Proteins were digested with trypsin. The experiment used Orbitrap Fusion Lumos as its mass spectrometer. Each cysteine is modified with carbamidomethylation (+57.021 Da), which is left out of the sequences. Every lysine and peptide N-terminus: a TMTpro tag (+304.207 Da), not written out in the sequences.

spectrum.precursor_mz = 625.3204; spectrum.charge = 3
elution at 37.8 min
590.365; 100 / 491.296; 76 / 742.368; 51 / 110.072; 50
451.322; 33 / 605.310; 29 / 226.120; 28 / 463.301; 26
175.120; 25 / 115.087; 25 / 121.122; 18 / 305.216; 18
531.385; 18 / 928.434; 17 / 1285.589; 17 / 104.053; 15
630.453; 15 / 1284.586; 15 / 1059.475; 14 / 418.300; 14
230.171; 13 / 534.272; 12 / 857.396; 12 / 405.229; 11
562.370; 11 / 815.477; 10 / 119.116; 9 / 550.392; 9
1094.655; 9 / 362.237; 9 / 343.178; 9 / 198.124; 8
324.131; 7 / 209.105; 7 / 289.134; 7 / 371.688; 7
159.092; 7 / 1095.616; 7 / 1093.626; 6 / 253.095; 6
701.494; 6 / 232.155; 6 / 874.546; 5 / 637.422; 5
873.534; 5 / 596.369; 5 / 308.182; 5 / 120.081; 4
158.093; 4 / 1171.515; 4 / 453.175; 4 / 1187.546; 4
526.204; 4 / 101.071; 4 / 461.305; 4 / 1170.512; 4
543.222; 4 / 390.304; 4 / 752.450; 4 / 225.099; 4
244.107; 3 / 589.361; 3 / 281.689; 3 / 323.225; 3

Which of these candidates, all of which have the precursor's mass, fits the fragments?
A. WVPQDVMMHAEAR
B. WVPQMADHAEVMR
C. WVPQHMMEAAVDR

B
Count the b and y ions that match: 7 for A, 13 for B and 7 for C.

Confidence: 99%
Annotated peaks:
mz,ion
101.071,imm Q
104.053,imm M
110.072,imm H
158.093,y(1)-NH3
159.092,imm W
175.120,y(1)
198.124,internal PQ-CO
209.105,internal HA
225.099,internal DH-CO
226.120,internal PQ
253.095,internal DH
289.134,y(2)-NH3
305.216,cleaved tag
324.131,internal ADH
371.688,y(6)^2
405.229,y(3)
453.175,internal DHAE
463.301,a(1)
491.296,b(1)
534.272,y(4)
543.222,internal PQMAD
562.370,a(2)
590.365,b(2)
605.310,y(5)
742.368,y(6)
815.477,b(4)
857.396,y(7)
928.434,y(8)
1059.475,y(9)
1170.512,y(10)-NH3
1171.515,y(10)-NH3 13C
1284.586,y(11)
1285.589,y(11) 13C
Another precursor seems to contribute: ILVAGDTM(+15.99)DSVK, 3+, precursor 625.03. Ions: y(1) 451.322, b(2) 531.385, y(2) 550.392, b(3) 630.453, y(3) 637.422, b(4) 701.494, y(4) 752.450, b(6) 873.534